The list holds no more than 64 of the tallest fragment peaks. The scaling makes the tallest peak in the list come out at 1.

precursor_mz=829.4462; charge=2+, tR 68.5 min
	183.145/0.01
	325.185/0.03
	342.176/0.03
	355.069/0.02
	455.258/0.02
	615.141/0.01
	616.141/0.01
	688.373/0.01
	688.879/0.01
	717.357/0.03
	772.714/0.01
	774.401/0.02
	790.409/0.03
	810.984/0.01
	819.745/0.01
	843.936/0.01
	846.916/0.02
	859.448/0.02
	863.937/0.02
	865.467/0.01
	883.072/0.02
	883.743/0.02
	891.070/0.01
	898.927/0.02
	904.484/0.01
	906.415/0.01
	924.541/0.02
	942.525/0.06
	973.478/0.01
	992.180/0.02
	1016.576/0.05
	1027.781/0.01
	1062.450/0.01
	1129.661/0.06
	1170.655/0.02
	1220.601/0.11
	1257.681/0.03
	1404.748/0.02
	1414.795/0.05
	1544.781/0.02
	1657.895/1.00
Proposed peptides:
- GPVFSNLILADEINR - fairly confident
Precursor mass error: -3.4 ppm
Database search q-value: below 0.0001
Residues whose order the peaks leave open: G1-V3, N6-L9, A10-R15
Identified fragments:
717.357 → y6
1170.655 → y10
1257.681 → y11
1404.748 → y12
1657.895 → p

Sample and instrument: Species sampled: Cuniculiplasma divulgatum. Experimental condition: strain: S5 (JCM 30642T); material: cells; medium: modified DSMZ medium 88. The peptides result from digestion with trypsin.